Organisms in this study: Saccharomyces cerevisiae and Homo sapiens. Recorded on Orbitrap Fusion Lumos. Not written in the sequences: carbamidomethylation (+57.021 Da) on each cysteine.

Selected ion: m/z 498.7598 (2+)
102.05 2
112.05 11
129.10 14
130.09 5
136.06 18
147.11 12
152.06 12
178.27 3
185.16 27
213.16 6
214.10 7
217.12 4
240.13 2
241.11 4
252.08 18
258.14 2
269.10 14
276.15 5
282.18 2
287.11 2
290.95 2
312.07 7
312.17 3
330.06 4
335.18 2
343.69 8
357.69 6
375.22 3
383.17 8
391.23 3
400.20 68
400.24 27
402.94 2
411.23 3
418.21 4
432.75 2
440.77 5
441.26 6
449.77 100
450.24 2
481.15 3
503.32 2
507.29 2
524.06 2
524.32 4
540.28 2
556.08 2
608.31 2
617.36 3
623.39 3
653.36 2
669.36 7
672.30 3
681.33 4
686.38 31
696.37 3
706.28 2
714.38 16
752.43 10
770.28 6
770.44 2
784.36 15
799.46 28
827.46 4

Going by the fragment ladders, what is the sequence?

From precursor m/z 498.7598 and charge 2+, the neutral mass comes to 995.505 Da.

In the y series, reading runs from the C-terminus and begins at water plus a proton (19.018):
y1 147.11: +128.09 = K
y2 276.15: +129.04 = E
y3 375.22: +99.07 = V
y4 503.32: +128.10 = K
y5 617.36: +114.04 = N
y6 784.36: +167.00 = S(+79.97)
Step from the final y ion to the whole peptide (MH+): 212.15 = a gap that may be L/I + V (this step gives no order)

So far the sequence reads <212.15>S[Phospho]NKVEK, with masses in place of the unread parts.

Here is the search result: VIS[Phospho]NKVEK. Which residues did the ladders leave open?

Gap 212.15 -> VI (212.152)
Its calculated mass is 995.505 Da, and the precursor gives 995.505.

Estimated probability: 0.99
What each peak is:
* 147.11 = y1
* 276.15 = y2
* 375.22 = y3
* 503.32 = y4
* 617.36 = y5
* 784.36 = y6
* 213.16 = b2
* 129.10 = y1-H2O
* 130.09 = y1-NH3
* 258.14 = y2-H2O
* 686.38 = y6-H3PO4
* 343.69 = y6-H3PO4(2+)
* 799.46 = y7-H3PO4
* 400.24 = y7-H3PO4(2+)
* 282.18 = b3-H3PO4
* 524.32 = b5-H3PO4
* 623.39 = b6-H3PO4
* 752.43 = b7-H3PO4
* 185.16 = a2
* 449.77 = precursor-H3PO4(2+)
* 102.05 = immonium E